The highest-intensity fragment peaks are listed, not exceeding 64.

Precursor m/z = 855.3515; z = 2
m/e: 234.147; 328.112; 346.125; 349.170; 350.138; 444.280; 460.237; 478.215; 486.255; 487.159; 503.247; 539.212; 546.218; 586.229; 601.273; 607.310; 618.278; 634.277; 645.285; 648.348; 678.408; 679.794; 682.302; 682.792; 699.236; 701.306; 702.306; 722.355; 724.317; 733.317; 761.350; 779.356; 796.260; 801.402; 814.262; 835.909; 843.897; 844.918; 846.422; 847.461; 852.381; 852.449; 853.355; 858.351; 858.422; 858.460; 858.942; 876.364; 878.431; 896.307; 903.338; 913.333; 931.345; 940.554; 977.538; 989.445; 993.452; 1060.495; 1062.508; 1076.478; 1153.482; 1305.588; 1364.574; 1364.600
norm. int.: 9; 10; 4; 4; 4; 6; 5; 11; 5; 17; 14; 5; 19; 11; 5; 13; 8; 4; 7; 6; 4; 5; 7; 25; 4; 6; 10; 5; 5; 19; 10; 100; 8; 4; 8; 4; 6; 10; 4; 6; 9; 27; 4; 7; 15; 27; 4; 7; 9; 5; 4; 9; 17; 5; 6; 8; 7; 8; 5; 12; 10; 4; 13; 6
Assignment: EDTPNC(+57.02)DVPGFEN(+0.98)SK (0.98)
Modified residues: carbamidomethylation on C6 and deamidation on N13
Fragment matches: y2 at 234.147; y3 at 349.170; y4 at 478.215; y6 at 682.302; y7 at 779.356; y8 at 878.431; y9 at 993.452; y10 at 1153.482; y12 at 1364.574; y12++ at 682.792; y13++ at 733.317; b3 at 346.125; b8 at 931.345; y7-H2O at 761.350; y13-H2O++ at 724.317; b3-H2O at 328.112; b5-H2O at 539.212; b6-H2O at 699.236; b7-H2O at 814.262; b8-H2O at 913.333; int(PNC(+57.02)D) at 487.159; int(PGFEN(+0.98)) at 546.218; int(PNC(+57.02)DV) at 586.229

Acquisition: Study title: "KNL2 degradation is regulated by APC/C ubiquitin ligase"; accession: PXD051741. Sample organism: Arabidopsis thaliana. Sample details: extract: IgG bead affinity purification, in-gel tryptic digest. Protease for the digest: trypsin. Spectrometer: maXis.